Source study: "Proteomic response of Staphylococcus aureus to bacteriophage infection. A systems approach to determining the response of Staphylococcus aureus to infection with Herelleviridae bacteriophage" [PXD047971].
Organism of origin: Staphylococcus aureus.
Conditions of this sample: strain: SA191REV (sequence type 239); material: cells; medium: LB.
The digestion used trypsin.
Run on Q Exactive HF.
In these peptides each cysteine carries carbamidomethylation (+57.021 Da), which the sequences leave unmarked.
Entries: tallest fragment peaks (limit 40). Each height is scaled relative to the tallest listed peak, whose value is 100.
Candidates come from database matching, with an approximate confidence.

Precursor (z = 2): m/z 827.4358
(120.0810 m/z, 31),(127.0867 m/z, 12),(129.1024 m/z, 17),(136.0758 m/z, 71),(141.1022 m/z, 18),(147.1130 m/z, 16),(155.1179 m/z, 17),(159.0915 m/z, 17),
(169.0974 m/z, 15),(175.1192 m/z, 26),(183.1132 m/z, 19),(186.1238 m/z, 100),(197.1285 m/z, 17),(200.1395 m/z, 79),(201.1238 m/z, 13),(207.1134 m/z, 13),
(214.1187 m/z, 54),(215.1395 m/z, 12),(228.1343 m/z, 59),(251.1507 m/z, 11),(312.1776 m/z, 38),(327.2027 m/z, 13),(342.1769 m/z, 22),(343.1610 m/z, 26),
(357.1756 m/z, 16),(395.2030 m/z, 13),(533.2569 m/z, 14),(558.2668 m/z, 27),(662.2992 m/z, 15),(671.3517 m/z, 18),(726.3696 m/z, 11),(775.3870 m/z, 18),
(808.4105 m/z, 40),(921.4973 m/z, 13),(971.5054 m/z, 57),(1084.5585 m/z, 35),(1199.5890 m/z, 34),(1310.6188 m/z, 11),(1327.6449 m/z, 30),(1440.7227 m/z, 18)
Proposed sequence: NINIDIPVLEEQEK
Match probability: 99%
Mods: none | Theoretical neutral mass: 1652.8621 Da | Precursor error: -3.1 ppm | Explained intensity: 30% | Bonds covered: 7 of 13 | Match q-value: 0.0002 | Measured neutral mass: 1652.857 Da | Residues the ladder does not order: N1-I2, I4-I6, P7-V8, E11-E13
Peak identities:
  129.1024 y1-H2O
  147.1130 y1
  200.1395 a2
  228.1343 b2
  342.1769 b3
  343.1610 internal-NID
  533.2569 y4
  662.2992 y5
  775.3870 y6
  971.5054 y8